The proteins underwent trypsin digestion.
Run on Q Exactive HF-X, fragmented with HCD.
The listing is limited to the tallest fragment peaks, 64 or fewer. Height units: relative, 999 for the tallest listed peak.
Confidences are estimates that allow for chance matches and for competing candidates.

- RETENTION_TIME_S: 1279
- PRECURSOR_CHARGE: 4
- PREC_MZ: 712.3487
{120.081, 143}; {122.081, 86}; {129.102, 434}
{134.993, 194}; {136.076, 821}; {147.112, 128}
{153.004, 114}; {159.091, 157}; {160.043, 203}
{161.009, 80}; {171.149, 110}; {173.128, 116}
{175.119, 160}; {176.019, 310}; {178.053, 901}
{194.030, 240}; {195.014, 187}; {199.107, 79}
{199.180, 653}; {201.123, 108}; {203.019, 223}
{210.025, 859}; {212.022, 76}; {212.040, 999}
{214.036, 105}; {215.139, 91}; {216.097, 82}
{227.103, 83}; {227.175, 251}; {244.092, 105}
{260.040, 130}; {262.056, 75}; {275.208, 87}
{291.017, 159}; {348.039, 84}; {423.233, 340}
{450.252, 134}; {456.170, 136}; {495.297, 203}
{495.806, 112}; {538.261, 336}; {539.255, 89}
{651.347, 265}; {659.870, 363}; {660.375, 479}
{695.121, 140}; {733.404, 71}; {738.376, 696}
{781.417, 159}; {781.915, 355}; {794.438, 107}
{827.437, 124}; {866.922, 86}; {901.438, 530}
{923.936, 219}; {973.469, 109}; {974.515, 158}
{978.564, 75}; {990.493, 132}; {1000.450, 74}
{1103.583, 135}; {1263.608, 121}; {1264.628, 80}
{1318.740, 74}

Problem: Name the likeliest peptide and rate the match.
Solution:
- LNRVTENYLC(cam)KPEDNVYSIDFTR (99%)

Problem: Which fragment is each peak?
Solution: 120.081 (imm. F), 136.076 (imm. Y), 175.119 (y1), 423.233 (y3), 456.170 (internal-PEDN), 538.261 (y4), 651.347 (y5), 738.376 (y6), 827.437 (b7), 866.922 (b14++), 901.438 (y7), 923.936 (b15++), 973.469 (b16++), 990.493 (b8), 1103.583 (b9), 1263.608 (b10)

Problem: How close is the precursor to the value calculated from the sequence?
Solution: m/z (calc) = 712.3499; error = -1.7 ppm.

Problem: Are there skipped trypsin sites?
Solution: 1; cleavage was missed after R3.

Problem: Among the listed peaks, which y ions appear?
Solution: y1, y3, y4, y5, y6 and y7.